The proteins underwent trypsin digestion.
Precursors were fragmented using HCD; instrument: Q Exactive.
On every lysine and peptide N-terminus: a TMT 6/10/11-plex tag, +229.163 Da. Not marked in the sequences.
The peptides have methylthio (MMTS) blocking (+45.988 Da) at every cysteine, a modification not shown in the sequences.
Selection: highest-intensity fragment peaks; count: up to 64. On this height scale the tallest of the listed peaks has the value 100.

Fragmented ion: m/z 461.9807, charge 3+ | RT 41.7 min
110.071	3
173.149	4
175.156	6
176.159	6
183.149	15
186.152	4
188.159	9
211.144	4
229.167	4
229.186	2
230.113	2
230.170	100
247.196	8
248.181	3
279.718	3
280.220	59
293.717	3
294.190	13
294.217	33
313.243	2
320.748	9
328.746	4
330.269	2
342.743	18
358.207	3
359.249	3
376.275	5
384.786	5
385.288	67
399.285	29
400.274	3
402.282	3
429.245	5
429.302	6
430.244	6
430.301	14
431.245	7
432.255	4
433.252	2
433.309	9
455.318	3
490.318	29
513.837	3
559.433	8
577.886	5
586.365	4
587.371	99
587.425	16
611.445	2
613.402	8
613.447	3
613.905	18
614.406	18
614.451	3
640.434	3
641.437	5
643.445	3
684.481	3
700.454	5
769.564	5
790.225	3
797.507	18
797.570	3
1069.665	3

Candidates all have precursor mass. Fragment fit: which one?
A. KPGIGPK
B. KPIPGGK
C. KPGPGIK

It's B: KPIPGGK. Matching the b and y ions to the spectrum gives 8 for A, 12 for B and 8 for C.

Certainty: 0.95
Peak assignments:
230.17: cleaved tag
294.19: y4++
294.22: b1++
342.74: b2++
359.25: y1-NH3
376.28: y1
399.29: b3++
490.32: y3
559.43: a1
587.37: y4
587.43: b1
684.48: b2
700.45: y5
769.56: a3
797.51: y6
797.57: b3